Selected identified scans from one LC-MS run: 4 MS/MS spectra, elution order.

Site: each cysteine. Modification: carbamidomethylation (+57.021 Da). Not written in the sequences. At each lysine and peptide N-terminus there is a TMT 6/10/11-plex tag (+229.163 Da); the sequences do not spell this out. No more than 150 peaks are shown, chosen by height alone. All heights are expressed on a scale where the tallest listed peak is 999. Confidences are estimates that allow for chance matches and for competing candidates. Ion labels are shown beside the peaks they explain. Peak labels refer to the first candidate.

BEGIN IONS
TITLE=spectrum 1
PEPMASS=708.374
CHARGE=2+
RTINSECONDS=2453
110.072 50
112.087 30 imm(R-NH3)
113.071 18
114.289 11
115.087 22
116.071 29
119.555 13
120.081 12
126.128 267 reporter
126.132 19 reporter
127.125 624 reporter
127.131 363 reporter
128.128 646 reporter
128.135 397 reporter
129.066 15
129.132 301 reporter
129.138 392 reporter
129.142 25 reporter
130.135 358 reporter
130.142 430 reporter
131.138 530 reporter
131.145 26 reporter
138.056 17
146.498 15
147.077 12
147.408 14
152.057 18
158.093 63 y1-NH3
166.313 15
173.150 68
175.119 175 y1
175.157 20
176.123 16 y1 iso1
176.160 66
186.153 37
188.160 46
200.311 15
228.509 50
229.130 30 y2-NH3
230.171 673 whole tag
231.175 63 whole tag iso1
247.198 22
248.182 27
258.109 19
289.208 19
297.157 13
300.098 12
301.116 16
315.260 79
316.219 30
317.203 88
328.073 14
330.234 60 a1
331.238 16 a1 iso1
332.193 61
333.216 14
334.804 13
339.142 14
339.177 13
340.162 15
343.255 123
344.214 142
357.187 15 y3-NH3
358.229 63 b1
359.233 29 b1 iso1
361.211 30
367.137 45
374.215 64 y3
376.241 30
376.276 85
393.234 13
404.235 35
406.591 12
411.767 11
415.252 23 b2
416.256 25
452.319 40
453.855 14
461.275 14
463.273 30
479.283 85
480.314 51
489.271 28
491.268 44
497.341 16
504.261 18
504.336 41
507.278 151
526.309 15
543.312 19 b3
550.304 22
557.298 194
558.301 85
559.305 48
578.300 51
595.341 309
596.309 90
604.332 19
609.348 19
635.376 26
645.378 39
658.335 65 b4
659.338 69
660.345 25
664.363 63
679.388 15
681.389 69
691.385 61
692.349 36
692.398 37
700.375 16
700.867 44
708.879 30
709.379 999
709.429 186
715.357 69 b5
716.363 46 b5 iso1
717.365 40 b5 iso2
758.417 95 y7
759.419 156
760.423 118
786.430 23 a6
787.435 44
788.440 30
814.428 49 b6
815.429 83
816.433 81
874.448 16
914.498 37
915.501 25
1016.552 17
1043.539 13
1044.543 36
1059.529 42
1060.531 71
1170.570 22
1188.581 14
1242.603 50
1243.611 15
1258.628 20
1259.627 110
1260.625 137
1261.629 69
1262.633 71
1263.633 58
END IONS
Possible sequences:
1. QGQDGVVEQAR (0.90)
Mods: only the fixed ones; Chemical formula: C55[13C]4H99N18[15N]O21; Backbone bonds with an ion: 8 of 10; Termini: one end was not made by the enzyme; Order taken from the database: V7-E8, Q9-A10

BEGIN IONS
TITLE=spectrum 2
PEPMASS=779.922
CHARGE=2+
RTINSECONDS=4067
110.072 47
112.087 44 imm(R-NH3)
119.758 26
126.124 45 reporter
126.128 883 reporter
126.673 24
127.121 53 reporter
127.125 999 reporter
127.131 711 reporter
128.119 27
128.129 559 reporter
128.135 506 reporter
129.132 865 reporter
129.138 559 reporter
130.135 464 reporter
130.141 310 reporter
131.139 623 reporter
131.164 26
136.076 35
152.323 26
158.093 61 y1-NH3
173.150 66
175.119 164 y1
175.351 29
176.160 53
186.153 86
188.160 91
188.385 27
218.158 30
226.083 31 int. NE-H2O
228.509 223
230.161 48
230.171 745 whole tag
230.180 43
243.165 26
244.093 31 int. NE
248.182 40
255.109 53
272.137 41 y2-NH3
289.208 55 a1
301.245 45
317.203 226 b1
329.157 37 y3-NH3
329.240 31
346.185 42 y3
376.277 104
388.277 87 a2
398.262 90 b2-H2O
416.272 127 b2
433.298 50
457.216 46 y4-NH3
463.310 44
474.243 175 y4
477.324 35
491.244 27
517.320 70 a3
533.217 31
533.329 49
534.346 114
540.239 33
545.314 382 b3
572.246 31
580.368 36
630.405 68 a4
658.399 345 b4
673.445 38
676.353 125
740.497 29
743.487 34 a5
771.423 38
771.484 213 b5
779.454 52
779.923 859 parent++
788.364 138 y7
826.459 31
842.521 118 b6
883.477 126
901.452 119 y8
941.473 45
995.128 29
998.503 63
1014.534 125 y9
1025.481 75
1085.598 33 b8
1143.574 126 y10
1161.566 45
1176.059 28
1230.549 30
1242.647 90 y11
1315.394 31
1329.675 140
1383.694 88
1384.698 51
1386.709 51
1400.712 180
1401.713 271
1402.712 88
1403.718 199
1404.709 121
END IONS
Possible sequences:
1. SVEIIANEQGNR (0.99)
Mods: only the fixed ones; Chemical formula: C62[13C]4H112N19[15N]O23; Backbone bonds with an ion: 9 of 11; Termini: one end was not made by the enzyme; Order taken from the database: N7-E8, G10-N11

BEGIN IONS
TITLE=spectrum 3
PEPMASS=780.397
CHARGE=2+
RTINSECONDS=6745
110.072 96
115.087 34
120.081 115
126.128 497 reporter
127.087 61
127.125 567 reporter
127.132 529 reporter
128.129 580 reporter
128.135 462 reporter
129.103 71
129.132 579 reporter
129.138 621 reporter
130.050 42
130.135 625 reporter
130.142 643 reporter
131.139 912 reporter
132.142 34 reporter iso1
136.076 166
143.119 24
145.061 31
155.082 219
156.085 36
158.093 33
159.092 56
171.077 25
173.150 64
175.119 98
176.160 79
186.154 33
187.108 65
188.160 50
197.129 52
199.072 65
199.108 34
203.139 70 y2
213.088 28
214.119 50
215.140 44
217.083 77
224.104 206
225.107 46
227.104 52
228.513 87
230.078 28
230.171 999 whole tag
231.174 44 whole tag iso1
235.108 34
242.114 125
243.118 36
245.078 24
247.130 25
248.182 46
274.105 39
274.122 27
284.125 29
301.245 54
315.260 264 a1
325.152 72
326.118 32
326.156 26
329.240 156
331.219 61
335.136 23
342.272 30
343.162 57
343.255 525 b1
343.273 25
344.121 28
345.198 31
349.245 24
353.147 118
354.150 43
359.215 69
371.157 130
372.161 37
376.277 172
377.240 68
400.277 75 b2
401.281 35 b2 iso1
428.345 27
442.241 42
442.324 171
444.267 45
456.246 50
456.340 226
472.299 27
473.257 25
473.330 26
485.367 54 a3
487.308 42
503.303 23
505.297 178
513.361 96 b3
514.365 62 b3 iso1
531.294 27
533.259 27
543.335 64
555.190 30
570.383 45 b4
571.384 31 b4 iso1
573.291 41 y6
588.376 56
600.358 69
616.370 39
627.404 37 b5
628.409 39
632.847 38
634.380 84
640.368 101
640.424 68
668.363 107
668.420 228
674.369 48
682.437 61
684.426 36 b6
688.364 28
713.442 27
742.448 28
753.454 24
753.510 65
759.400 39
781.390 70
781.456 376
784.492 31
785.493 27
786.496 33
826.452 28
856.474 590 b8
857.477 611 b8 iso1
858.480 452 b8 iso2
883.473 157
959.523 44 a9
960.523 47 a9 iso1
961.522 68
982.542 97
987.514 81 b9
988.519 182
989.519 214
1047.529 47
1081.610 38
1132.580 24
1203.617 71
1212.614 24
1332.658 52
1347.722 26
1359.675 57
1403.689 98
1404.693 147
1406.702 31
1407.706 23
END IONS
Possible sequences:
1. LGLGGGGDMPGSELA (0.99)
Mods: only the fixed ones; Chemical formula: C63[13C]4H111N16[15N]O23S; Backbone bonds with an ion: 9 of 14; Termini: one end was not made by the enzyme; Order taken from the database: G7-D8, P10-E13, L14-A15

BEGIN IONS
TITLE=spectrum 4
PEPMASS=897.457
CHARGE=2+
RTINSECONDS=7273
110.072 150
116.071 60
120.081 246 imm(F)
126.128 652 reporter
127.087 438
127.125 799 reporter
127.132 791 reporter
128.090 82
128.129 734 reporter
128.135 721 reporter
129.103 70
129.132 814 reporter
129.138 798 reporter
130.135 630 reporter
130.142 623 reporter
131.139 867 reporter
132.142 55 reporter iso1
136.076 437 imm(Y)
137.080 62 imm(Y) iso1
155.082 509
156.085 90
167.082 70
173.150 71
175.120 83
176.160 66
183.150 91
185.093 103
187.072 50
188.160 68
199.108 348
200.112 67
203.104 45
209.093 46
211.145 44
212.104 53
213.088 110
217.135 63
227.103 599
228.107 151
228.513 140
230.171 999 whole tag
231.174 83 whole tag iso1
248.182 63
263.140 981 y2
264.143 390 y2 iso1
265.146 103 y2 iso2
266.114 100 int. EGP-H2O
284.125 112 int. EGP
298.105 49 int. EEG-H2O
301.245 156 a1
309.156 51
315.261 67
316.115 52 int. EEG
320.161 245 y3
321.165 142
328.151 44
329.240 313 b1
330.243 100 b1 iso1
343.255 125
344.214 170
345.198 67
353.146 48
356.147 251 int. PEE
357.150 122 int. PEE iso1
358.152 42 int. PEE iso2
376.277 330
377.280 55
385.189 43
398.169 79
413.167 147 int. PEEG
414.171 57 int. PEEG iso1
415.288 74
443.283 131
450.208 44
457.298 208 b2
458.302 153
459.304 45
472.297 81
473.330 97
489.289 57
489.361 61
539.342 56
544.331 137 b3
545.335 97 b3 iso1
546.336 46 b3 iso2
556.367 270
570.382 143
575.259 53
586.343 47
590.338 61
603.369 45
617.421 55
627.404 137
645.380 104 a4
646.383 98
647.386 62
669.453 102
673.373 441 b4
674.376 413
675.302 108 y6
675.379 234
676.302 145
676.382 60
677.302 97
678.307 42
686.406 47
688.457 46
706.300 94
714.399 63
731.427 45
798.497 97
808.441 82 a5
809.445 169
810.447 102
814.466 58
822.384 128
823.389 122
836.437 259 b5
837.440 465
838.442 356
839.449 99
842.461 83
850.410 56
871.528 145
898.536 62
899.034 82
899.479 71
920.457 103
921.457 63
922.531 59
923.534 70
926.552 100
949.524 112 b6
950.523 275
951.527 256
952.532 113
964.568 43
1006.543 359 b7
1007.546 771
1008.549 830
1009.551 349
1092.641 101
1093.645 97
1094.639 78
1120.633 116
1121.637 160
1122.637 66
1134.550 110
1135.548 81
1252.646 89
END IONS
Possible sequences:
1. VQSEYLGIPEEGPF (0.99)
Mods: only the fixed ones; Chemical formula: C80[13C]4H125N16[15N]O26; Backbone bonds with an ion: 10 of 13; Termini: one end was not made by the enzyme; Order taken from the database: P9-E11, P13-F14

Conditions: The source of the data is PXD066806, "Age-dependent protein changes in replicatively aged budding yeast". Sample species: Saccharomyces cerevisiae. Recorded for this sample: strain: BY4743 (diploid); material: isolated nuclei. The sample was digested using trypsin. The measurements were made on Q Exactive.